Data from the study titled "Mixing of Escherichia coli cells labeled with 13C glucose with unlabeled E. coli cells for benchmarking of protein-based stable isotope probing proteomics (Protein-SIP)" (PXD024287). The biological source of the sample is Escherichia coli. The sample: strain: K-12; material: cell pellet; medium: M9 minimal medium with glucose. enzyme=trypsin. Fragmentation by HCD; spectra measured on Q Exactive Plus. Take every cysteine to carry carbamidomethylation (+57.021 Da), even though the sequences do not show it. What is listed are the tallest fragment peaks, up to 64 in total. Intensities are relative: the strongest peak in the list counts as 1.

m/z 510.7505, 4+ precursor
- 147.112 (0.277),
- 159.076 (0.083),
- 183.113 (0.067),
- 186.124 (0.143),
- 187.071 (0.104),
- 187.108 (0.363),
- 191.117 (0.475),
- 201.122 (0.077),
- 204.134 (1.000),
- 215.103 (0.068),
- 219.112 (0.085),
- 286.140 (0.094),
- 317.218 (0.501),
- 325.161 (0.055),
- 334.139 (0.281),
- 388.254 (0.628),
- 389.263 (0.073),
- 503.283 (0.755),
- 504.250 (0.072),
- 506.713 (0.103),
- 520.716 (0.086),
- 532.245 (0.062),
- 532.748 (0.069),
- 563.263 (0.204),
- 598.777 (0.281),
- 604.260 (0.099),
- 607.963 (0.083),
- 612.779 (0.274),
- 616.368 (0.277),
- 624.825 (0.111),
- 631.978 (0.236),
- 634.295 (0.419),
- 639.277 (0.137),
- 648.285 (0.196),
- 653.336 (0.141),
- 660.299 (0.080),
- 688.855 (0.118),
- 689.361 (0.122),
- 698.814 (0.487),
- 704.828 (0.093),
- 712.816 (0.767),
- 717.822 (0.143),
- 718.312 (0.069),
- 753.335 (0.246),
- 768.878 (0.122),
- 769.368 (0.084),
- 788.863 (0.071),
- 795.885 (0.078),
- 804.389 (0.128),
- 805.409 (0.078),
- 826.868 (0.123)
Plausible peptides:
1. FADVACAGPLLAAELDALGK with a calcium ion in place of two protons (+37.947 Da) (unlocalised) [90%]
From protein: Phosphoglycerate kinase (pgk, Q8XD03)
Labelled peaks:
204.134,y2
503.283,y5
388.254,y4
317.218,y3
191.117,a2
187.108,y2-NH3
334.139,b3
616.368,y6
147.112,y1
186.124,y2-H2O
653.336,y13²⁺
804.389,y16²⁺
768.878,y15²⁺
689.361,y14²⁺ iso1
688.855,y14²⁺
624.825,y12²⁺
187.071,AD internal
286.140,ADV internal
219.112,b2
159.076,AD-CO internal
795.885,y16-NH3²⁺
504.250,b5
215.103,DV internal